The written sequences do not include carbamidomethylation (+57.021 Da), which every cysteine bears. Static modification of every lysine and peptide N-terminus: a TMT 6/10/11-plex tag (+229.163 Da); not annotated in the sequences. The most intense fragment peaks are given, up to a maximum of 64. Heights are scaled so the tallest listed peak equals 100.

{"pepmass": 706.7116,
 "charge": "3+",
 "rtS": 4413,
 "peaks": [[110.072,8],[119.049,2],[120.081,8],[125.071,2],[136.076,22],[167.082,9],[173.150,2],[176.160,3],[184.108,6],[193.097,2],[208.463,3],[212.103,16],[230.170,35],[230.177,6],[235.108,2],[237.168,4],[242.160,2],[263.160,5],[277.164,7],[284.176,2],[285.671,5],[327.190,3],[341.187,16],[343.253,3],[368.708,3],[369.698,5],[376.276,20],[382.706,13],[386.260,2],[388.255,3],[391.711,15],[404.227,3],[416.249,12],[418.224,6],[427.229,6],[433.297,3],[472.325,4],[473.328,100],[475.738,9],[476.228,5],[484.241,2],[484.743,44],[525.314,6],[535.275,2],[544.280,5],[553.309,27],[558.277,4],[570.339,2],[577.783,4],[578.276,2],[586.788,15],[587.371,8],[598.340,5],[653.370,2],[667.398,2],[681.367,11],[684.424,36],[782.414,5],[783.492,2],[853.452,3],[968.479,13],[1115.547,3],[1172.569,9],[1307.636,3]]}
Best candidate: WHQTADFGYVPNPK
Estimated confidence: confident
Chemical formula: C94[13C]8H146N22[15N]2O25
Precursor mass error: +1.4 ppm
Bond coverage: 13 of 13
Species: Homo sapiens
Order not shown by the fragments: none
Marked peaks: 110.072: imm. H | 120.081: imm. F | 136.076: imm. Y | 184.108: int(PN-CO) | 212.103: int(PN) | 230.170: whole tag | 237.168: y2++ | 341.187: b3++ | 376.276: y1 | 382.706: b4-H2O++ | 388.255: a1 | 391.711: b4++ | 416.249: b1 | 418.224: b5-H2O++ | 427.229: b5++ | 473.328: y2 | 475.738: b6-H2O++ | 476.228: b6-NH3++ | 484.743: b6++ | 525.314: a2 | 553.309: b2 | 558.277: b7++ | 570.339: y3-NH3 | 577.783: b8-H2O++ | 578.276: b8-NH3++ | 586.788: b8++ | 587.371: y3 | 653.370: a3 | 667.398: y4-NH3 | 681.367: b3 | 684.424: y4 | 782.414: b4 | 783.492: y5 | 853.452: b5 | 968.479: b6 | 1115.547: b7 | 1172.569: b8

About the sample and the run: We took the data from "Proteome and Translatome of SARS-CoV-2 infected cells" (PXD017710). The specimen is from Homo sapiens. Recorded for this sample: run type: fraction series; material: cells; fraction: 7. The peptides come from proteins digested with trypsin. Acquisition details: instrument Q Exactive HF, fragmentation HCD.